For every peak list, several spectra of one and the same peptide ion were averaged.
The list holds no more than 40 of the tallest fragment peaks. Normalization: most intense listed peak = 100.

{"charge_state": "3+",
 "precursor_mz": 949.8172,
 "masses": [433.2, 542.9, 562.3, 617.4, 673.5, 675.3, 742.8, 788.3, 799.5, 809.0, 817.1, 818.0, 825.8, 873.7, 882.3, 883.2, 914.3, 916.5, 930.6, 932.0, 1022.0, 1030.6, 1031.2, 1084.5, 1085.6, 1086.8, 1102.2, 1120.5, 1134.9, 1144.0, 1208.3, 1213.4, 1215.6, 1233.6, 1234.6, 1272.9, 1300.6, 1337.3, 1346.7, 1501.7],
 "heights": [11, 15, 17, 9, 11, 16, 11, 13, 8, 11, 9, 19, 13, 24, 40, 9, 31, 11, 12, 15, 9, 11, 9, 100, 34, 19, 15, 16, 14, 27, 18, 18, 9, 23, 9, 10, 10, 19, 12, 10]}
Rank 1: ELHALEENLAIISNSEPAQLLEEER (99%)
Elemental formula: C122H199N33O45
Monoisotopic mass: 2846.4298 Da
Share of listed intensity explained: 69%
Cleavages seen: 13 of 24
Protein match: UPF0229 protein YeaH (yeaH, P76235)
Protein positions: 187-211
Order not fixed by the main ion series: E1-A10, S13-N14, P17-A18
Labelled peaks: 433.2 is y3+, 542.9 is y9++, 562.3 is y4+, 617.4 is b11++, 675.3 is y5+, 742.8 is y13-NH3++ or y13-H2O++, 788.3 is y6+, 809.0 is b15-H2O++, 818.0 is b15++, 882.3 is b16++, 916.5 is y7+, 1022.0 is b19-NH3++ or b19-H2O++, 1030.6 is b19++, 1084.5 is y9+, 1085.6 is y9+ 13C, 1120.5 is b10+, 1144.0 is b21++, 1208.3 is b22++, 1215.6 is b11-H2O+, 1233.6 is b11+, 1272.9 is b23++, 1300.6 is y11+, 1337.3 is b24++, 1346.7 is b12+, 1501.7 is y13+

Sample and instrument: Sample species: Escherichia coli. Fragmentation type: CID. Expect fragment mass errors of up to 0.5 m/z.